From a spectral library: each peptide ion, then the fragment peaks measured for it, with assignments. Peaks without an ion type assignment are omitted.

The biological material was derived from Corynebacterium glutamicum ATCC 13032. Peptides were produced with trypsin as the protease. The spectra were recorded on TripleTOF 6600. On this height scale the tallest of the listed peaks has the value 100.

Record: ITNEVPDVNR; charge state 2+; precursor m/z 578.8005
#1 (158.090;7) = y_1-NH3
#2 (175.120;25) = y_1
#3 (187.144;18) = a_2
#4 (197.130;9) = b_2-H2O
#5 (213.089;31) = int PD
#6 (215.140;8) = b_2
#7 (216.099;32) = int TN
#8 (226.083;17) = int NE-H2O
#9 (244.094;22) = int NE
#10 (272.136;11) = y_2-NH3
#11 (311.173;11) = b_3-H2O
#12 (312.160;12) = b_3-NH3
#13 (325.153;5) = int NEV-H2O
#14 (343.161;6) = int NEV
#15 (345.142;19) = int TNE
#16 (371.209;9) = y_3-NH3
#17 (388.231;73) = y_3
#18 (426.197;6) = int PDVN
#19 (486.225;6) = y_4-NH3
#20 (503.255;10) = y_4
#21 (583.286;27) = y_5-NH3
#22 (600.308;100) = y_5
#23 (699.380;27) = y_6
#24 (828.418;16) = y_7
#25 (925.440;9) = y_8-NH3
#26 (942.467;22) = y_8
#27 (1043.514;13) = y_9
Chance of being right: 99%